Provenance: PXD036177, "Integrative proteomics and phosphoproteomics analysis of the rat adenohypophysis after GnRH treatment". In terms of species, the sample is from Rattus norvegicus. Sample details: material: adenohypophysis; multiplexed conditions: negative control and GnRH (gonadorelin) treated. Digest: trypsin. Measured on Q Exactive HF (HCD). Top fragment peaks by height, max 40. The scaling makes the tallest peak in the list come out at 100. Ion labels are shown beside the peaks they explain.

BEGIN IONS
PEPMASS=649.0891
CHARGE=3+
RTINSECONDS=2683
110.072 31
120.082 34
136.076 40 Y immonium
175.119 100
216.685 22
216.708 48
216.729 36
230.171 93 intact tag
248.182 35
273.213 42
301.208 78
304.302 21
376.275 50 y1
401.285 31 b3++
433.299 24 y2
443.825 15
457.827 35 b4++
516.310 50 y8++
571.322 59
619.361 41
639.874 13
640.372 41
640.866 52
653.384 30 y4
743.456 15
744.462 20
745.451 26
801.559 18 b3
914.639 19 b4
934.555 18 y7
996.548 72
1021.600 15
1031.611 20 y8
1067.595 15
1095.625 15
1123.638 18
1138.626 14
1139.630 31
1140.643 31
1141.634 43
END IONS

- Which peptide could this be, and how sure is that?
  [TMT6plex]-K[TMT6plex]LTIPPALGYGK[TMT6plex] (0.99)

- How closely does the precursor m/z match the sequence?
  m/z (calc) = 649.0866; error = +3.8 ppm.

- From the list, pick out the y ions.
  y1, y2, y4, y7 and y8.

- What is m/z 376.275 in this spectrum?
  The ion at m/z 376.275 is y1, corresponding to the last residue (K), charge 1+.

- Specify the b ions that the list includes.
  b3 and b4.